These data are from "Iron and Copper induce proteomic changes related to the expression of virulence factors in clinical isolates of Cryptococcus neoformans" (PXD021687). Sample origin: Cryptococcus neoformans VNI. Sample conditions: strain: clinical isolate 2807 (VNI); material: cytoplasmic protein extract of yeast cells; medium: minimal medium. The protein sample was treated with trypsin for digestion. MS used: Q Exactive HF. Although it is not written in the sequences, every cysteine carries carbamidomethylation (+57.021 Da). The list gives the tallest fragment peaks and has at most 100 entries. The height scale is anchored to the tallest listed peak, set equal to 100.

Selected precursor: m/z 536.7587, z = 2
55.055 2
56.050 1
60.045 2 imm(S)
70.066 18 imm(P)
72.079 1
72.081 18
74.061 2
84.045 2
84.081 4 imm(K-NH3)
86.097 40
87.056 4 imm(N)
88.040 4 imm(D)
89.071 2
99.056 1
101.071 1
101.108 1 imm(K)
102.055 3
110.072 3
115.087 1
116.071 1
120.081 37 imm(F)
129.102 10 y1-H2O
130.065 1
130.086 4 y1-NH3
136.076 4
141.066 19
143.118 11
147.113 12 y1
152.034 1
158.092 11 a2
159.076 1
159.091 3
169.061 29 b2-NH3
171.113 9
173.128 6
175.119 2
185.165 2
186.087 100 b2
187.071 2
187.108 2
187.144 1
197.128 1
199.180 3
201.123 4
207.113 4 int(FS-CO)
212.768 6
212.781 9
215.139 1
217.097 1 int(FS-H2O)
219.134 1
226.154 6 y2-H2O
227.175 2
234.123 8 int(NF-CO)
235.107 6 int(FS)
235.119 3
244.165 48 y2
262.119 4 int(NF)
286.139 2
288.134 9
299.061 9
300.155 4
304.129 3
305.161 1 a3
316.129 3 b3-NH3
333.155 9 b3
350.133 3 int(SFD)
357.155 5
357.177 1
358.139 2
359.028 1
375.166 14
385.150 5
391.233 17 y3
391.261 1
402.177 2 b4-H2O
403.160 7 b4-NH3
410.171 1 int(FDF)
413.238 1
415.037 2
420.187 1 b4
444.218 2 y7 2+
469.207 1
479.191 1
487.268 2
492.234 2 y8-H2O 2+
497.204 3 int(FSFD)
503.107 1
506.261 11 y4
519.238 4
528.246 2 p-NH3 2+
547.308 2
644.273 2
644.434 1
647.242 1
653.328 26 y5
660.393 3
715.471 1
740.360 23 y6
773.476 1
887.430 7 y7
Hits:
* ANFSFDFPK (99%)
Elemental formula: C52H69N11O14
Monoisotopic mass: 1071.5025 Da
Matched intensity: 63%
Cleavages seen: 7 of 8
Observed mass: 1071.503 Da